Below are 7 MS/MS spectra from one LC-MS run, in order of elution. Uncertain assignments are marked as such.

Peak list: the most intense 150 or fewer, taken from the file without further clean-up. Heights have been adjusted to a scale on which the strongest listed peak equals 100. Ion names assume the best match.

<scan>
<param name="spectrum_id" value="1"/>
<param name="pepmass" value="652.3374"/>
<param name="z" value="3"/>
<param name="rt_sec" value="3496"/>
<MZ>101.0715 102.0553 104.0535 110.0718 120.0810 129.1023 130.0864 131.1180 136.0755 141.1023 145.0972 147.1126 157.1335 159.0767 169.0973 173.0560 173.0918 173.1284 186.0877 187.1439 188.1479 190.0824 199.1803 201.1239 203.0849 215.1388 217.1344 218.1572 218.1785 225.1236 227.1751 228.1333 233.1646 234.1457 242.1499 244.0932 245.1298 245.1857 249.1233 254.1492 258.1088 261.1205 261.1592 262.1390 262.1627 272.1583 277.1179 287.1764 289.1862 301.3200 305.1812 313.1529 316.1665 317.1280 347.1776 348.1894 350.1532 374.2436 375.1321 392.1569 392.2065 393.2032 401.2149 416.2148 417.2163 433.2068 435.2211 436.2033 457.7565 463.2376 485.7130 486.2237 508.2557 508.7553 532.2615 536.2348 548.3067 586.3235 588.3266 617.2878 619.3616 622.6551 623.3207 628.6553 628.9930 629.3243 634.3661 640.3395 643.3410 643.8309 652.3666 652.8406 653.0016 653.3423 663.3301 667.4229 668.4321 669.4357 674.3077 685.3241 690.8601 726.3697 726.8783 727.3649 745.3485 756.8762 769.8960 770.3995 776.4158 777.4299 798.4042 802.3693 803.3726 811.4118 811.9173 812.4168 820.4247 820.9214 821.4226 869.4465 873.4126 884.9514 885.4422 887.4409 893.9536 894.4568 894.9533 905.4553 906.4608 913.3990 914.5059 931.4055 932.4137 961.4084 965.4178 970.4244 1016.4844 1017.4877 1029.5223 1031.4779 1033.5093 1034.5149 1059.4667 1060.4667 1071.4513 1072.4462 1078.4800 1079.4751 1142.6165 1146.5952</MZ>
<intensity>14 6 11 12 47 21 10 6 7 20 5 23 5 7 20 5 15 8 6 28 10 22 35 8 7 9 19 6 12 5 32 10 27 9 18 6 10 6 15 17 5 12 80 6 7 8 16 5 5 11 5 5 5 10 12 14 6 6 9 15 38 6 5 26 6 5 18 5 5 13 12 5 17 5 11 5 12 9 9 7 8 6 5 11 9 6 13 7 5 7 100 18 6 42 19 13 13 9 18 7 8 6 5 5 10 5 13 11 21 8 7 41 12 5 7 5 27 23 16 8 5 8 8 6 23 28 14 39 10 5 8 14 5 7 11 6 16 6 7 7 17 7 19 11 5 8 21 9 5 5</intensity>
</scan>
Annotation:
147.11,y1 +K
777.43,y6
914.51,y7 +H
457.76,y7^2
1029.52,y8 +D
1142.62,y9 +L
640.34,y10^2 +H
690.86,y11^2 +T
726.37,y12^2 +A
769.90,y13^2 +S
820.42,y14^2 +T
893.95,y15^2 +F
628.66,y16^3 +P
169.10,b2 +AP
316.17,b3 +F
129.10,y1-H2O
130.09,y1-NH3
811.41,y14-H2O^2
811.92,y14-NH3^2
884.95,y15-H2O^2
885.44,y15-NH3^2
486.22,b5-H2O
756.88,b14-H2O^2
141.10,a2
104.05,Imm-M
110.07,Imm-H
120.08,Imm-F
628.99,y16^3+i
629.32,y16^3+2i
770.40,y13^2+i
812.42,y14-NH3^2+i
820.92,y14^2+i
821.42,y14^2+2i
894.46,y15^2+i
894.95,y15^2+2i
Top candidate: APFTSATHLDHVRPMFK (prob. 0.99)
Modified residues: none; Elemental formula: C89H135N25O23S; Organism: Mus musculus; Order not fixed by the main ion series: V12-F16
Likely co-fragmented peptide: LLFEGAGSNPGDK (2+), giving b2 227.18, y2 262.14, b3 374.24, y4 416.21, y6 617.29, y7 674.31, y8 745.35, y9 802.37, y10 931.41, y11 1078.48

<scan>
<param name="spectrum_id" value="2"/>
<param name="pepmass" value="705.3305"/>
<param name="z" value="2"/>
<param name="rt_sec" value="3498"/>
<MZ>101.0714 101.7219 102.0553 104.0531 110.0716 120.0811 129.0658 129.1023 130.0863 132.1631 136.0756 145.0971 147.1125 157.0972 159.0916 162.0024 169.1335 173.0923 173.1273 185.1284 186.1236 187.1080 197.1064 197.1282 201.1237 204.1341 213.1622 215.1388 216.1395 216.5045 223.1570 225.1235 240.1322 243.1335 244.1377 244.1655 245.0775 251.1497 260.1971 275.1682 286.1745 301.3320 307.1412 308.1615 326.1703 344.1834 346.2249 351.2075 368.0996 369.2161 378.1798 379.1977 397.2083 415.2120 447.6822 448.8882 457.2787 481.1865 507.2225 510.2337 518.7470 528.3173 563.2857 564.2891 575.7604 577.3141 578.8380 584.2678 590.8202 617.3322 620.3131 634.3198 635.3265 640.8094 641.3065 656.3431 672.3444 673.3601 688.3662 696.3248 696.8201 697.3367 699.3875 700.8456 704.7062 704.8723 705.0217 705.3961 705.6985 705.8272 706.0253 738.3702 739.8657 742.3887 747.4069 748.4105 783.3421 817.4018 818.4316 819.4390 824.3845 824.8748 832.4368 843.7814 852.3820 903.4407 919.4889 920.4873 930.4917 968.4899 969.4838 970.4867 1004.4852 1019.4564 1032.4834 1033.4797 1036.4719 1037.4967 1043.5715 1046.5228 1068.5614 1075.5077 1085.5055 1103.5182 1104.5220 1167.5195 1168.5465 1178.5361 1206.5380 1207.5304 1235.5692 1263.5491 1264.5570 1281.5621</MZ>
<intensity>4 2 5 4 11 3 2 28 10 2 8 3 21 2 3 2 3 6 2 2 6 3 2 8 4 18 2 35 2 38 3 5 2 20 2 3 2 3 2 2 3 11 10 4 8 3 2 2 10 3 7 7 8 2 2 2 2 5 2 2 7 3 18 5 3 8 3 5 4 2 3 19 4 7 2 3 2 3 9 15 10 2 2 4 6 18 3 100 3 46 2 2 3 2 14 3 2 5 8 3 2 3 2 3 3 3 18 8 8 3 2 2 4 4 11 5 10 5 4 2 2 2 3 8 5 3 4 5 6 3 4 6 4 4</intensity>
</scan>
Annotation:
147.11,y1 +K
204.13,y2 +G
307.14,y3 +C
378.18,y4 +A
507.22,y5 +E
518.75,y9^2
1167.52,y10 +M
584.27,y10^2
640.81,y11^2 +L
243.13,b2 +EL
903.44,b7
1032.48,b8 +E
1103.52,b9 +A
1206.54,b10 +C
1263.55,b11 +G
129.10,y1-H2O
130.09,y1-NH3
186.12,y2-H2O
187.11,y2-NH3
1019.46,y9-NH3
510.23,y9-NH3^2
225.12,b2-H2O
1085.51,b9-H2O
102.06,a1
215.14,a2
1004.49,a8
1178.54,a10
696.32,precursor-H2O^2
104.05,Imm-M
120.08,Imm-F
244.14,b2+i
641.31,y11^2+i
696.82,precursor-H2O^2+i
1033.48,b8+i
1104.52,b9+i
1264.56,b11+i
Top candidate: ELMPRFEEACGK (prob. 0.99)
Modified residues: none; Elemental formula: C60H96N16O19S2; Organism: Mus musculus; Order not fixed by the main ion series: P4-E7

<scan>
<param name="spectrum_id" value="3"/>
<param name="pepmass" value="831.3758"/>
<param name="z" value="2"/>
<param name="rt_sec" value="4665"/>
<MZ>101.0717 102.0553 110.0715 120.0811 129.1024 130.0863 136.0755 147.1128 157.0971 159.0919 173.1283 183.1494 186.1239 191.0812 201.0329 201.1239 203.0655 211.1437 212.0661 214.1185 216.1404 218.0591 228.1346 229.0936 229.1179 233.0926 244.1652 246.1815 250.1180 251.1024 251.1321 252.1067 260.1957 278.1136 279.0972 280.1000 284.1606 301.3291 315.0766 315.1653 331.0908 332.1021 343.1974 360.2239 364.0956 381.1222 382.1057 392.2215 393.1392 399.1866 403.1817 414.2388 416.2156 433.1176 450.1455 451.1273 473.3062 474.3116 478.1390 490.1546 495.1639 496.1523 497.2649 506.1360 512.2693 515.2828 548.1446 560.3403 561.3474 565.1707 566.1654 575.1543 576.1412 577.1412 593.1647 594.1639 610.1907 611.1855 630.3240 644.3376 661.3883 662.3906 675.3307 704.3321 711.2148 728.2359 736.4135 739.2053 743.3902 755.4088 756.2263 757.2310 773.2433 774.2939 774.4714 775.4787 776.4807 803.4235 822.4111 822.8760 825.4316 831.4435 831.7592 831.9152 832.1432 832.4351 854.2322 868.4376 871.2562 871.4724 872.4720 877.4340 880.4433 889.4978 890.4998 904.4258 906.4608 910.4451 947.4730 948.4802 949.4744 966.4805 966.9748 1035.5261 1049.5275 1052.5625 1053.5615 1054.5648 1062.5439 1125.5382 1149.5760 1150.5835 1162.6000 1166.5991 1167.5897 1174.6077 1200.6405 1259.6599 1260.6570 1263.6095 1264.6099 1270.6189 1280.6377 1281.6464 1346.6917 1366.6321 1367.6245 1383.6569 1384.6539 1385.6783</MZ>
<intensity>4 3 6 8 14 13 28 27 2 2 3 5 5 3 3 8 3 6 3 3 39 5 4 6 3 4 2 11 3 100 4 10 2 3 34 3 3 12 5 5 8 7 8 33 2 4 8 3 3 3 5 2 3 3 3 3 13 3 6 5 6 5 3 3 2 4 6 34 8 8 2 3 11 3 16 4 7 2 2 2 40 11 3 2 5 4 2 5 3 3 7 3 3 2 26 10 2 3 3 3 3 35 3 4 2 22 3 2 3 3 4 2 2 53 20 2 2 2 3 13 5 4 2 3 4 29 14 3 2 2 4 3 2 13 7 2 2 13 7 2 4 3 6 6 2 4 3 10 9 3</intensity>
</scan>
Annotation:
147.11,y1 +K
246.18,y2 +V
360.22,y3 +N
473.31,y4 +L
560.34,y5 +S
661.39,y6 +T
774.47,y7 +L
889.50,y8 +D
1052.56,y9 +Y
1166.60,y10 +N
1280.64,y11 +N
1383.66,y12 +C
279.10,b2 +DY
382.11,b3 +C
496.15,b4 +N
610.19,b5 +N
129.10,y1-H2O
130.09,y1-NH3
343.20,y3-NH3
872.47,y8-NH3
1035.53,y9-NH3
1149.58,y10-NH3
1263.61,y11-NH3
1366.63,y12-NH3
364.10,b3-H2O
478.14,b4-H2O
593.16,b5-NH3
756.23,b6-NH3
871.26,b7-NH3
251.10,a2
173.13,internal-SL-CO
186.12,internal-NV-CO
201.12,internal-SL
214.12,internal-NV
218.06,internal-CN
228.13,internal-LN
229.09,internal-NN
229.12,internal-DL
250.12,internal-NY-CO
278.11,internal-NY
315.17,internal-SLN
332.10,internal-CNN
381.12,internal-YCN
393.14,internal-NYD
416.22,internal-TSLN
495.16,internal-YCNN
136.08,Imm-Y
252.11,a2+i
280.10,b2+i
474.31,y4+i
561.35,y5+i
594.16,b5-NH3+i
662.39,y6+i
757.23,b6-NH3+i
775.48,y7+i
776.48,y7+2i
890.50,y8+i
1053.56,y9+i
1054.56,y9+2i
1150.58,y10-NH3+i
1264.61,y11-NH3+i
1281.65,y11+i
1367.62,y12-NH3+i
1384.65,y12+i
Top candidate: DYCNNYDLTSLNVK (prob. 0.99)
Modified residues: none; Elemental formula: C71H108N18O26S; Organism: Mus musculus; Order not fixed by the main ion series: D1-Y2

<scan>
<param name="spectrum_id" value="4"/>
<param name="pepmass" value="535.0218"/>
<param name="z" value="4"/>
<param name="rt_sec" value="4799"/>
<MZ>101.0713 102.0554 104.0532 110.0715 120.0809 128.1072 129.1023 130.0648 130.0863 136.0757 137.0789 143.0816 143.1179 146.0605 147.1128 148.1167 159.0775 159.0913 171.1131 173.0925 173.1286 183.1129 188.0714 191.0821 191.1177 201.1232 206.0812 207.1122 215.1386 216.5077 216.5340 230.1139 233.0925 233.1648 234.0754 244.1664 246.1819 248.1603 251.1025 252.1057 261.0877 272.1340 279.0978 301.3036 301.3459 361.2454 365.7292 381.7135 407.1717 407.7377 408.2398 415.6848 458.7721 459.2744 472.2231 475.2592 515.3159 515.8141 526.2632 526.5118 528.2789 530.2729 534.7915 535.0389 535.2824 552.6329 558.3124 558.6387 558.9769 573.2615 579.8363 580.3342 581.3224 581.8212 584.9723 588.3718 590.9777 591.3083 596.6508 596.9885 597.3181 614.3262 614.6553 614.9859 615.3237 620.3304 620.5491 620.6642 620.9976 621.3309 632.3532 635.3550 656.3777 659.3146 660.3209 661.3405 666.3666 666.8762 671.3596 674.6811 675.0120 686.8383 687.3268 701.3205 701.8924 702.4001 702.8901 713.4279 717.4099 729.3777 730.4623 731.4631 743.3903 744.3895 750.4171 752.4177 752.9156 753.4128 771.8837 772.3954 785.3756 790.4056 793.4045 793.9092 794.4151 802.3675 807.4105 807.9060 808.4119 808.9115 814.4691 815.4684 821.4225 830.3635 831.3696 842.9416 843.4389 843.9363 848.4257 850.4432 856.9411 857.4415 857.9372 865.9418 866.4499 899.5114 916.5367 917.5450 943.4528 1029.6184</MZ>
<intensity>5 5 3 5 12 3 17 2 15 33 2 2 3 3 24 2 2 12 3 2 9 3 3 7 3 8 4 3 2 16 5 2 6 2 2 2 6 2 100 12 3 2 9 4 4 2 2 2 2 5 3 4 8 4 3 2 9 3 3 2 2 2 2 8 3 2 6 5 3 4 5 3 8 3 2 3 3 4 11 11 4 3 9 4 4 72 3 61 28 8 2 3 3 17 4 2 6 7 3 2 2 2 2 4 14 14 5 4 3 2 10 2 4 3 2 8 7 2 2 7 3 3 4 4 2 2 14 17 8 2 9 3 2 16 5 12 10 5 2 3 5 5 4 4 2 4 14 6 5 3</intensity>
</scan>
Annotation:
147.11,y1 +K
246.18,y2 +V
244.17,y4^2 +LQ
730.46,y6 +SR
365.73,y6^2
916.54,y7 +W
458.77,y7^2
1029.62,y8 +L
515.32,y8^2
579.84,y9^2 +E
558.31,y13^3
596.65,y14^3 +D
620.33,y15^3 +A
674.68,y16^3 +Y
279.10,b2 +DY
129.10,y1-H2O
130.09,y1-NH3
713.43,y6-NH3
899.51,y7-NH3
635.36,y10-NH3^2
261.09,b2-H2O
251.10,a2
230.11,internal-TQ
272.13,internal-DR
101.07,Imm-Q
102.06,Imm-E
136.08,Imm-Y
159.09,Imm-W
137.08,Imm-Y+i
148.12,y1+i
252.11,a2+i
459.27,y7^2+i
515.81,y8^2+i
580.33,y9^2+i
596.99,y14^3+i
597.32,y14^3+2i
620.66,y15^3+i
621.00,y15^3+2i
621.33,y15^3+3i
675.01,y16^3+i
731.46,y6+i
917.55,y7+i
Top candidate: DYADRETQELWSRLQVK (prob. 0.99)
Modified residues: none; Elemental formula: C93H145N27O31; Organism: Mus musculus; Order not fixed by the main ion series: R5-Q8, S12-R13, L14-Q15

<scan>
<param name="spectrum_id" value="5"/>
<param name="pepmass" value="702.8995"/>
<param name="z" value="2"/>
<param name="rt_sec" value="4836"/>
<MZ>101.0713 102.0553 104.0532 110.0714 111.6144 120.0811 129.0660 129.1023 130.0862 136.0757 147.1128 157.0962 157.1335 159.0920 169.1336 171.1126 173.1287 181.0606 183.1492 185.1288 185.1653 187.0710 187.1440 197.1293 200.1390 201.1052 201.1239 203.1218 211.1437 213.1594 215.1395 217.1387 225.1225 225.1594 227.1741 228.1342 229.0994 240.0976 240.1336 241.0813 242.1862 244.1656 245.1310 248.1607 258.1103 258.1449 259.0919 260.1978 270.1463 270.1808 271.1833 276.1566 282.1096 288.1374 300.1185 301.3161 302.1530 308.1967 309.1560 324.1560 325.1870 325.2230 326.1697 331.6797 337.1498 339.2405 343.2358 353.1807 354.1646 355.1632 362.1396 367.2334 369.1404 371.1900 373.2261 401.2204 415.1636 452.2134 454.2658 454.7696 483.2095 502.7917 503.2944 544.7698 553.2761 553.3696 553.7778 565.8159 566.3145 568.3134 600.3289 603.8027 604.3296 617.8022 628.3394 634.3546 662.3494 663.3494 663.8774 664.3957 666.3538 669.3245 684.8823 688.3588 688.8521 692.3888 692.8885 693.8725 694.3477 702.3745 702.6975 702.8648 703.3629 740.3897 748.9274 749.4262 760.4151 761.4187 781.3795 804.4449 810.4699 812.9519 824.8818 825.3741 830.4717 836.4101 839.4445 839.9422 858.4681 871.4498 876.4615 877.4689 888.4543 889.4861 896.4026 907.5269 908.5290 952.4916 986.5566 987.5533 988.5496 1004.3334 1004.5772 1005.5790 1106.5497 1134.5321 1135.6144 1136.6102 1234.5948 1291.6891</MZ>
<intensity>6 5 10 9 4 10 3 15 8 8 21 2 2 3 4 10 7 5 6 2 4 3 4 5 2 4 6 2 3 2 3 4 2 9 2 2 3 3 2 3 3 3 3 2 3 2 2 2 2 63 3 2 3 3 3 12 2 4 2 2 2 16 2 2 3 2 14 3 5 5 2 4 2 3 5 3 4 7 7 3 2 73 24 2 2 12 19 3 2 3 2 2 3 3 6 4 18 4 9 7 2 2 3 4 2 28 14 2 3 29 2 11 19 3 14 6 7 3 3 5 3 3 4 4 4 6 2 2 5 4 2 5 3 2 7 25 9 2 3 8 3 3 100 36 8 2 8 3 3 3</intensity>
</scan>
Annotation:
147.11,y1 +K
343.24,y3 +PV
553.37,y5 +PL
810.47,y7 +EQ
907.53,y8 +P
454.27,y8^2
1004.58,y9 +P
502.79,y9^2
1135.61,y10 +M
568.31,y10^2
171.11,b2 +LG
270.18,b3 +V
401.22,b4 +M
129.10,y1-H2O
130.09,y1-NH3
325.22,y3-H2O
664.40,y6-NH3
986.56,y9-H2O
987.55,y9-NH3
242.19,a3
373.23,a4
157.10,internal-GV
169.13,internal-PV-CO
183.15,internal-PL-CO
197.13,internal-PV
201.11,internal-MP-CO
211.14,internal-PL
229.10,internal-MP
240.10,internal-EQ-H2O
258.11,internal-EQ
288.14,internal-GVM
308.20,internal-PLP
324.16,internal-PPE
337.15,internal-PEQ-H2O
355.16,internal-PEQ
452.21,internal-PPEQ
662.35,internal-PPEQPL
101.07,Imm-Q
102.06,Imm-E
104.05,Imm-M
271.18,b3+i
454.77,y8^2+i
503.29,y9^2+i
663.35,internal-PPEQPL+i
908.53,y8+i
988.55,y9-NH3+i
1005.58,y9+i
1136.61,y10+i
Top candidate: LGVMPPEQPLPVK (prob. 0.99)
Modified residues: none; Elemental formula: C65H109N15O17S; Organism: Mus musculus; Order not fixed by the main ion series: L1-G2, E7-Q8, P9-L10, P11-V12

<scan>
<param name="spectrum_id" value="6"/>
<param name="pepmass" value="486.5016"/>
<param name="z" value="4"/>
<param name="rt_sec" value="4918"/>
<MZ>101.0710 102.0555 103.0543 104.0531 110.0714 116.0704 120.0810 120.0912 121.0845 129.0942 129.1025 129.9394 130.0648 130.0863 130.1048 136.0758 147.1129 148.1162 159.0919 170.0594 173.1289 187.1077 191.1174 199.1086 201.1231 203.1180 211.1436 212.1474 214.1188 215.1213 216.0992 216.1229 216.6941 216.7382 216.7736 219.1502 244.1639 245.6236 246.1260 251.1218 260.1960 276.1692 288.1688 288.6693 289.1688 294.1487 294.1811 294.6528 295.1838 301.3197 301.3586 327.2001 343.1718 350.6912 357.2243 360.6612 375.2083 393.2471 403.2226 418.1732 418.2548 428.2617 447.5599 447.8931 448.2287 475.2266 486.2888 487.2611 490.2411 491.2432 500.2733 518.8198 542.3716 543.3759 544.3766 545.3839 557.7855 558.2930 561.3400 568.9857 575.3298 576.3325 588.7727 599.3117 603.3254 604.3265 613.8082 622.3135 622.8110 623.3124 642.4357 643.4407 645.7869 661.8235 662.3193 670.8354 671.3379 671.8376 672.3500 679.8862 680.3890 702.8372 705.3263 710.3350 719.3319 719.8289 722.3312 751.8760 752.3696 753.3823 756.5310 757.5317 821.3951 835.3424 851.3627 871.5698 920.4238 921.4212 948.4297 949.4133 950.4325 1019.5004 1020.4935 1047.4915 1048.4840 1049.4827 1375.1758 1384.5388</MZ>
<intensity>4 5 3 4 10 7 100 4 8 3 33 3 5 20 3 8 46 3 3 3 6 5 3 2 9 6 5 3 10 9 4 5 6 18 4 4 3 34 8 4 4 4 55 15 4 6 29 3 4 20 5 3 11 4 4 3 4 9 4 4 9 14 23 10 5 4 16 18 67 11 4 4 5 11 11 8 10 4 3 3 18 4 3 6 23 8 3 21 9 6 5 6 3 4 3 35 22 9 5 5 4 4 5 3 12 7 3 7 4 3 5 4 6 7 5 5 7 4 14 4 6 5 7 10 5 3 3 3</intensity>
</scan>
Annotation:
147.11,y1 +K
294.18,y2 +F
393.25,y3 +V
500.27,y8^2
557.79,y9^2 +D
622.31,y10^2 +E
670.84,y11^2 +P
447.56,y11^3
599.31,y15^3
375.21,b3 +FAR
490.24,b4 +D
245.62,b4^2
603.33,b5 +I
350.69,b6^2 +P
719.33,b12^2
129.10,y1-H2O
130.09,y1-NH3
276.17,y2-H2O
661.82,y11-H2O^2
710.34,b12-H2O^2
191.12,a2
575.33,a5
173.13,internal-SI-CO
201.12,internal-SI
211.14,internal-IP
343.17,internal-ARD
102.06,Imm-E
120.08,Imm-F
121.08,Imm-F+i
148.12,y1+i
246.13,b4^2+i
295.18,y2+i
447.89,y11^3+i
448.23,y11^3+2i
491.24,b4+i
576.33,a5+i
604.33,b5+i
622.81,y10^2+i
623.31,y10^2+2i
662.32,y11-H2O^2+i
671.34,y11^2+i
671.84,y11^2+2i
719.83,b12^2+i
Top candidate: FARDIPEDRCFSIVFK (prob. 0.99)
Modified residues: none; Elemental formula: C89H135N23O24S; Organism: Mus musculus; Order not fixed by the main ion series: A2-R3, R9-S12

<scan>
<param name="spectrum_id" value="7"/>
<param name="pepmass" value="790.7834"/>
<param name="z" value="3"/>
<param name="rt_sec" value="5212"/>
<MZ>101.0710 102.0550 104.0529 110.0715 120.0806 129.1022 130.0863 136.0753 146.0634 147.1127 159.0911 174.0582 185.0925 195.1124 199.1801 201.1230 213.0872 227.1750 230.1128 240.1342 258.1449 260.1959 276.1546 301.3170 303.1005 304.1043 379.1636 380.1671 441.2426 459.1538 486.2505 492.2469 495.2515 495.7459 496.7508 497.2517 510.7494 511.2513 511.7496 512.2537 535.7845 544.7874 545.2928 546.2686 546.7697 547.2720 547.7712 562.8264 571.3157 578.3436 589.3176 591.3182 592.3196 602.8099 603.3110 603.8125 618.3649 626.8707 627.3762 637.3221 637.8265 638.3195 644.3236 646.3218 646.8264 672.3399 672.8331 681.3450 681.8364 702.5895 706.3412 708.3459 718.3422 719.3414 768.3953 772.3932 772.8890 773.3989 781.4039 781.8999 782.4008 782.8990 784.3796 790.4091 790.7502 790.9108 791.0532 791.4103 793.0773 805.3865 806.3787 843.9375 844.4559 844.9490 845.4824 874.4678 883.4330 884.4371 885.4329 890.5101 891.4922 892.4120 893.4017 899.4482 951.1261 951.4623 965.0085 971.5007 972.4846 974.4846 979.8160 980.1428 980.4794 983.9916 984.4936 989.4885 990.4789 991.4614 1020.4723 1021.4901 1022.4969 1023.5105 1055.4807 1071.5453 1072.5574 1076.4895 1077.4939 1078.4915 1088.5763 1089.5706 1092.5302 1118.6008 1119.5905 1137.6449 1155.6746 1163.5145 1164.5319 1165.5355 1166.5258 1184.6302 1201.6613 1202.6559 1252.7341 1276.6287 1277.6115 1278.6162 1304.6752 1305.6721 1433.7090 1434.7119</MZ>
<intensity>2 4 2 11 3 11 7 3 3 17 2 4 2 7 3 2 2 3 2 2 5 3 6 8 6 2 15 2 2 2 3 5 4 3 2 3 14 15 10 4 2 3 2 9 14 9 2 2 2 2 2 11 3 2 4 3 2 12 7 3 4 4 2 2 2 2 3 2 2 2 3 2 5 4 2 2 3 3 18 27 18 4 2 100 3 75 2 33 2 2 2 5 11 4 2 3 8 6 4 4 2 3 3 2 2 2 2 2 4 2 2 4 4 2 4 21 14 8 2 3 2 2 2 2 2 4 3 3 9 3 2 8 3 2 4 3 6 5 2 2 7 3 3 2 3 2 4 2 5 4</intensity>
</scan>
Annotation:
147.11,y1 +K
1155.67,y11
578.34,y11^2
1252.73,y12 +P
626.87,y12^2
227.18,b2 +LL
890.51,b8
1118.60,b10 +PM
129.10,y1-H2O
130.09,y1-NH3
199.18,a2
101.07,Imm-Q
102.06,Imm-E
104.05,Imm-M
110.07,Imm-H
627.38,y12^2+i
Top candidate: LLIQVGHEPMPPTLGTNVLGRK (prob. 0.60)
Likely co-fragmented peptide: QTFERLVDVICEK (2+), giving b2 230.11, y2 276.15, y3 379.16, y4 492.25, y5 591.32, y6 706.34, b9 1088.58, b10 1201.66, b12 1433.71

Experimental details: The sample was prepared from Mus musculus. Peptides were produced with trypsin as the protease. Tandem mass spectra were obtained on Q Exactive HF by means of HCD fragmentation.